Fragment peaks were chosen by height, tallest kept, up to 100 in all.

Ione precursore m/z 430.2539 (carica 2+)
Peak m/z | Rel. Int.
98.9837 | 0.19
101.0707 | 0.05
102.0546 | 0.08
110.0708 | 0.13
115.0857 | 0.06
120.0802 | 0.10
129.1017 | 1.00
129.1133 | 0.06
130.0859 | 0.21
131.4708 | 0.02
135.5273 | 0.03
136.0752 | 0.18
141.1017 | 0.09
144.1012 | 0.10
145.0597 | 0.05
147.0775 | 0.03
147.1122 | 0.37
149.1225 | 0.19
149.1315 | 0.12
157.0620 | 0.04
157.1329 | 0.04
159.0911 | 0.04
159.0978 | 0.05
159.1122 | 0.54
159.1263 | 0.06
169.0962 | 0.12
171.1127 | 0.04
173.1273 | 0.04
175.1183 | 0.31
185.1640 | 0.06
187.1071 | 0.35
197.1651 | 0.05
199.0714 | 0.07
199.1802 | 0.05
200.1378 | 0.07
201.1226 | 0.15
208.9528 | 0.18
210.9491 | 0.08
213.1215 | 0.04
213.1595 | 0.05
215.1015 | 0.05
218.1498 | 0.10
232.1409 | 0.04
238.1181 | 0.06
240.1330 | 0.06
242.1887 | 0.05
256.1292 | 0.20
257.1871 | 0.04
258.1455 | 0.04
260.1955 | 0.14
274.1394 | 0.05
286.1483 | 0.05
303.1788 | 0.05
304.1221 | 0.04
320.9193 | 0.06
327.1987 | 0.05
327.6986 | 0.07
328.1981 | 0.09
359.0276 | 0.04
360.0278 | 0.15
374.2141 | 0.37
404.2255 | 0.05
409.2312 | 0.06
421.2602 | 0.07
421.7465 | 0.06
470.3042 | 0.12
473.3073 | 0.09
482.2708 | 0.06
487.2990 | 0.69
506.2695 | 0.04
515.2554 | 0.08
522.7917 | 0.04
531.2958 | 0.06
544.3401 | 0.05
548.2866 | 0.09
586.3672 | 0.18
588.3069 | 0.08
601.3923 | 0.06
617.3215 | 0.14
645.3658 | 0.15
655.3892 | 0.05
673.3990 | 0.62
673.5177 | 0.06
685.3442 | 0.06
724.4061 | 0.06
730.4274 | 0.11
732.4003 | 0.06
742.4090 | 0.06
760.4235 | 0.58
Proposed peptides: {"VSSVLAQR": "confident"}
Elemental formula: C36H66N12O12
Monoisotopic mass: 858.4923 Da
Precursor mass error: +1.1 ppm
Backbone bonds with an ion: 7 of 7
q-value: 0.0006
Organism: [Clostridium] asparagiforme
Stretches of unproven order: none
Assignments:
y4: 487.2990
y6: 673.3990
y7: 760.4235
a2: 159.1122
y3: 374.2141
b2: 187.1071
y1: 175.1183
b3-H2O: 256.1292
y5: 586.3672
b2-H2O: 169.0962
y6-H2O^2: 328.1981
R immonium: 129.1133
y2: 303.1788
y6-H2O: 655.3892
y2-NH3: 286.1483
b3: 274.1394
Q immonium: 101.0707

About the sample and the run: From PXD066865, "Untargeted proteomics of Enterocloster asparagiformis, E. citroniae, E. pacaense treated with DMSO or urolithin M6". Experimental condition: material: cell lysate; treatment: vehicle (DMSO); time: 4 h. The digestion used trypsin. For these measurements the instrument was Orbitrap Fusion.